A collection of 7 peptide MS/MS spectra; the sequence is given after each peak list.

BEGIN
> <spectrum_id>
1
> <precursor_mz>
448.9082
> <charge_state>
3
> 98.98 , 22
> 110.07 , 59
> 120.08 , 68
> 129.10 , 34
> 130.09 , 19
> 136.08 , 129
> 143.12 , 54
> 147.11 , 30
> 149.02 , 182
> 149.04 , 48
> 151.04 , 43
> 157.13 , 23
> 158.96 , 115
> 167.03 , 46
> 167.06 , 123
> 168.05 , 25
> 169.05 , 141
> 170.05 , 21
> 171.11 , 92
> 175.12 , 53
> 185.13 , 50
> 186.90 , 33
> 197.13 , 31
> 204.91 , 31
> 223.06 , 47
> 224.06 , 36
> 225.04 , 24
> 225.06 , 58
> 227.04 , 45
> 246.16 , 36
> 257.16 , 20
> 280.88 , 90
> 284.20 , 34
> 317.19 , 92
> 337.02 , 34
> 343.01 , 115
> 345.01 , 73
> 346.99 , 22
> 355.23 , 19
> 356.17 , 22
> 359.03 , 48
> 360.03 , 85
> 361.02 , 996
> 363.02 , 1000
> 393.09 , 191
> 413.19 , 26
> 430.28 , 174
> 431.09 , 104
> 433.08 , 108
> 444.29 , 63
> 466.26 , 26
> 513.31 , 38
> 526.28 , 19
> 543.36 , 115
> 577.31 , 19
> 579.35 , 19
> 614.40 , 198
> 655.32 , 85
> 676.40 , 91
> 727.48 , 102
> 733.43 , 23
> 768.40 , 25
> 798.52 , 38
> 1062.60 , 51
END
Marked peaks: 175.12 (y1), 246.16 (y2), 317.19 (y3), 430.28 (y4), 577.31 (y5), 356.17 (b3), 413.19 (b4), 526.28 (b5), 655.32 (b6), 768.40 (b7), 513.31 (y5-CH4SO), 1062.60 (y10-CH4SO), 110.07 (H immonium), 120.08 (F immonium)
Assignment: FAHGIEIM[Oxidation]IAAR
Confidence: 0.90

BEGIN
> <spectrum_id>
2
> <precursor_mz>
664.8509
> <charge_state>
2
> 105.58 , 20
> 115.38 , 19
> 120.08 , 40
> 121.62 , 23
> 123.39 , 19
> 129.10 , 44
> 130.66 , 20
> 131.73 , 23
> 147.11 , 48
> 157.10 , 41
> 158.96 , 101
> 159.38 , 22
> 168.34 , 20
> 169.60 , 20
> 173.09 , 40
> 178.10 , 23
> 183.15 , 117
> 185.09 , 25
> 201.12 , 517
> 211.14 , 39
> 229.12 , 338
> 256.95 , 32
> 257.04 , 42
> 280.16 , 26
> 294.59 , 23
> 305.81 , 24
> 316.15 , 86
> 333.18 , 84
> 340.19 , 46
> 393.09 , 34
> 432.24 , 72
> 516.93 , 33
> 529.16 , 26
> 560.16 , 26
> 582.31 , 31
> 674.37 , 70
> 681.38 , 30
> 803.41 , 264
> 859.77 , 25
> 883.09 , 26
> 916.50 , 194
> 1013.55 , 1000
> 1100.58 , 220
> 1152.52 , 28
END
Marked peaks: 147.11 (y1), 333.18 (y3), 432.24 (y4), 674.37 (y6), 803.41 (y7), 916.50 (y8), 1013.55 (y9), 1100.58 (y10), 229.12 (b2), 316.15 (b3), 129.10 (y1-H2O), 201.12 (a2), 157.10 (internal VG), 183.15 (internal PL-CO), 185.09 (internal SP), 211.14 (internal PL), 340.19 (internal PLE), 582.31 (internal PLEEL), 681.38 (internal PLEELV)
Assignment: DLSPLEELVGEK
Confidence: 0.99

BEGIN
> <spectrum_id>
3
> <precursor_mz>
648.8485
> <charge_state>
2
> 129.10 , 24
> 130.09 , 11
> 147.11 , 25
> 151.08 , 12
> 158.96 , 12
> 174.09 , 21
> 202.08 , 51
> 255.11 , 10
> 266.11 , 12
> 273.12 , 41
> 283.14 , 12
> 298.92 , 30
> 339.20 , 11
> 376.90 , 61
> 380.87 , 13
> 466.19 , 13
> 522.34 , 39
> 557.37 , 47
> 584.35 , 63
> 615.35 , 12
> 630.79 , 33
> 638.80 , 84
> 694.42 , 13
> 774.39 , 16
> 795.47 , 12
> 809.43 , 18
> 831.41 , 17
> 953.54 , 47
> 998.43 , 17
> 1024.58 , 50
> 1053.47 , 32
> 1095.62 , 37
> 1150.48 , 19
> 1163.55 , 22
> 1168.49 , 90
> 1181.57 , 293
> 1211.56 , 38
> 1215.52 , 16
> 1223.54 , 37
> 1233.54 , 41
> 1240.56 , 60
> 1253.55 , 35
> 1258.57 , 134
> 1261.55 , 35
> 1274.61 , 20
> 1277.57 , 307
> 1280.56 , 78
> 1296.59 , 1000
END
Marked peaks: 147.11 (y1), 557.37 (y5), 694.42 (y6), 795.47 (y7), 953.54 (y9), 1024.58 (y10), 1095.62 (y11), 202.08 (b2), 273.12 (b3), 129.10 (y1-H2O), 130.09 (y1-NH3), 339.20 (y6-NH3 2+), 255.11 (b3-H2O), 174.09 (a2)
Assignment: NSAAGTTHPVTLK
Confidence: 0.90

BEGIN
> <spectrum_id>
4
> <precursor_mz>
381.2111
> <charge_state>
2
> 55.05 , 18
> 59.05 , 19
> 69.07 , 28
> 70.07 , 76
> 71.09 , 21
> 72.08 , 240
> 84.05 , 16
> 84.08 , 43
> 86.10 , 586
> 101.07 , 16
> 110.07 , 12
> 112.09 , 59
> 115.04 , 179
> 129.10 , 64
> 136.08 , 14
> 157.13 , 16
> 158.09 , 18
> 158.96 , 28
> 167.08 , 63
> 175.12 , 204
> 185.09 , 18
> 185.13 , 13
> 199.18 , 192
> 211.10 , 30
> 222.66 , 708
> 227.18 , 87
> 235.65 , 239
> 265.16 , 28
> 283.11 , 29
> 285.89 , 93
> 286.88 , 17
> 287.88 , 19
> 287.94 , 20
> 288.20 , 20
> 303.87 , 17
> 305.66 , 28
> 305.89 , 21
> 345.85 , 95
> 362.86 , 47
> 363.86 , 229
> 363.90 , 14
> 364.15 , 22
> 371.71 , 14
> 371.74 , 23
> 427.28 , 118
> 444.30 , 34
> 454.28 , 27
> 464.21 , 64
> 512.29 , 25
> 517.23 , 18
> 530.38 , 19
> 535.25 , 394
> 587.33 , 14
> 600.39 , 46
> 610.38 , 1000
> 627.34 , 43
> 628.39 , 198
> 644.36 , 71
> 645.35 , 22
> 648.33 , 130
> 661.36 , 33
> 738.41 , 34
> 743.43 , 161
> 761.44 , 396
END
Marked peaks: 175.12 (y1), 464.21 (y4), 535.25 (y5), 648.33 (y6), 227.18 (b2), 158.09 (y1-NH3), 517.23 (y5-H2O), 199.18 (a2), 86.10 (L/I immonium), 112.09 (R-NH3 immonium)
Assignment: ILASSDR
Confidence: 0.95

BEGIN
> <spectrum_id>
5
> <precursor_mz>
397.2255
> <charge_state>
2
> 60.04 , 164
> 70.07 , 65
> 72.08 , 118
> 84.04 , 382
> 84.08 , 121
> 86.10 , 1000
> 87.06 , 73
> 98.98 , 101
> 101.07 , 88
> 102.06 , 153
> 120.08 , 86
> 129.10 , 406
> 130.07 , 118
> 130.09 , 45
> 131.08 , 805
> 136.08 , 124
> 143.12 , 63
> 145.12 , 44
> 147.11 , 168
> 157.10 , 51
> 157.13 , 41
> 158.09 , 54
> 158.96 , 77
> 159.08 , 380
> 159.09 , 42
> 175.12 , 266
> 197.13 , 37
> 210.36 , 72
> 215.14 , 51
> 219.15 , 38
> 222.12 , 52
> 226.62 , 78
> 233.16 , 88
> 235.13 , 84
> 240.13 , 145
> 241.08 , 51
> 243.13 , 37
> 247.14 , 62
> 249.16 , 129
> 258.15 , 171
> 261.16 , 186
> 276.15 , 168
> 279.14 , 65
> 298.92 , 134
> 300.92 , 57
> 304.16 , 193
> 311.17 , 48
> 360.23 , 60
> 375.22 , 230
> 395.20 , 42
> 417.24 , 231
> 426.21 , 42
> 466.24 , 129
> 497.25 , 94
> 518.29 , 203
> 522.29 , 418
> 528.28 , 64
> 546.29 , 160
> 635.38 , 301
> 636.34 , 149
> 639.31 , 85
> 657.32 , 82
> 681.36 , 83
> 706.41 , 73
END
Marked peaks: 147.11 (y1), 276.15 (y2), 375.22 (y3), 522.29 (y4), 635.38 (y5), 706.41 (y6), 159.08 (b2), 518.29 (b5), 129.10 (y1-H2O), 130.09 (y1-NH3), 258.15 (y2-H2O), 60.04 (a1), 131.08 (a2), 219.15 (internal FV-CO), 233.16 (internal LF-CO), 247.14 (internal FV), 261.16 (internal LF), 360.23 (internal LFV), 72.08 (V immonium), 84.04 (E-H2O immonium), 84.08 (K-NH3 immonium), 86.10 (L/I immonium), 102.06 (E immonium), 120.08 (F immonium)
Assignment: SALFVEK
Confidence: 0.99

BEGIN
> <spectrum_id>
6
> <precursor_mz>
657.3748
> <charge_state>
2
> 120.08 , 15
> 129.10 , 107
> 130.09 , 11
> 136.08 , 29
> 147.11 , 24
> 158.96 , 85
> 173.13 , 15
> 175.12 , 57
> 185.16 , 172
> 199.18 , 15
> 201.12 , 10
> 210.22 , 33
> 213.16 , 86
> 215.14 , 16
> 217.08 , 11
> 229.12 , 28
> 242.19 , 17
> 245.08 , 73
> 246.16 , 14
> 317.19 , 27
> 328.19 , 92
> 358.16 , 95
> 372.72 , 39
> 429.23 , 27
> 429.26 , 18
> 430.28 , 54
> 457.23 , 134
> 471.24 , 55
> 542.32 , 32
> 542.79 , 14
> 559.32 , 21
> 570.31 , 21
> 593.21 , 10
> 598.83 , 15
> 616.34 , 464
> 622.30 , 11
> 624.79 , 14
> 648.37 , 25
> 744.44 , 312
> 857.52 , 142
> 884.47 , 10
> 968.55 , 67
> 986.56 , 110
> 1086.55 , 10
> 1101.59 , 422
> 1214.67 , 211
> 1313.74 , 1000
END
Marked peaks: 175.12 (y1), 246.16 (y2), 317.19 (y3), 430.28 (y4), 559.32 (y5), 616.34 (y6), 744.44 (y7), 372.72 (y7 2+), 857.52 (y8), 429.26 (y8 2+), 986.56 (y9), 1101.59 (y10), 1214.67 (y11), 213.16 (b2), 328.19 (b3), 457.23 (b4), 570.31 (b5), 884.47 (b8), 968.55 (y9-H2O), 542.79 (y10-NH3 2+), 598.83 (y11-H2O 2+), 185.16 (a2), 429.23 (a4), 542.32 (a5), 648.37 (precursor-H2O 2+), 1313.74 (precursor), 201.12 (internal LD-CO), 217.08 (internal DE-CO), 229.12 (internal LD), 242.19 (internal LK), 245.08 (internal DE), 358.16 (internal LDE), 471.24 (internal LDEL)
Assignment: VLDELKGEIAAR
Confidence: 0.99

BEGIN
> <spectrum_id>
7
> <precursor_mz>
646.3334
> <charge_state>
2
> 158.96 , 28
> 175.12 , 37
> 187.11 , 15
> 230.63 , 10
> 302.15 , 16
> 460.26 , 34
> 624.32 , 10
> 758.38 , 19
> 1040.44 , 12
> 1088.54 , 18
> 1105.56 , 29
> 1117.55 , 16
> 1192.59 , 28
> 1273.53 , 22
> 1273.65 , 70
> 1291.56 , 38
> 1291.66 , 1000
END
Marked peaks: 175.12 (y1), 460.26 (y3), 1105.56 (y10), 1192.59 (y11), 187.11 (b2), 1117.55 (b11), 758.38 (y6-NH3), 1088.54 (y10-NH3), 1291.66 (precursor)
Assignment: VSSGSVTVDRER
Confidence: 0.90

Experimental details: Sample from Nitrososphaera viennensis EN76. Protease used: trypsin. Mass spectrometer used: Q Exactive HF. Fragment peaks have been charge-reduced to 1+ wherever their charge could be determined.